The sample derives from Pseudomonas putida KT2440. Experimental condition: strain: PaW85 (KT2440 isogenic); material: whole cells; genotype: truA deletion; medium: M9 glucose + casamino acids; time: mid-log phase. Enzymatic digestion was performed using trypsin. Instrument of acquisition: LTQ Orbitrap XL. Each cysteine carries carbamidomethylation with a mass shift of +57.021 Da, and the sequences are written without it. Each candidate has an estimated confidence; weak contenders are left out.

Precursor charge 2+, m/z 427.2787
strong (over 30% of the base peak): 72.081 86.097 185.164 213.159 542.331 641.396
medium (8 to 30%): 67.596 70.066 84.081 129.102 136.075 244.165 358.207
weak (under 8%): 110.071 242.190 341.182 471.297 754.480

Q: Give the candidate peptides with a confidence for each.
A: VLVAINPK
Assignment confidence: 99%

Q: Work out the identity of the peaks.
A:
- 70.066: immonium P
- 72.081: immonium V
- 84.081: immonium K-NH3
- 86.097: immonium L/I
- 129.102: y_1-H2O
- 185.164: a_2
- 213.159: b_2
- 244.165: y_2
- 341.182: y_3-NH3
- 358.207: y_3
- 542.331: y_5
- 641.396: y_6
- 754.480: y_7

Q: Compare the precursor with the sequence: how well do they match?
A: The calculated m/z equals 427.2789; accordingly, the error equals -0.5 ppm.

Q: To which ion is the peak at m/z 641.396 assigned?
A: The ion observed at m/z 641.396 is y_6. It represents the last 6 residues (VAINPK), charge 1+.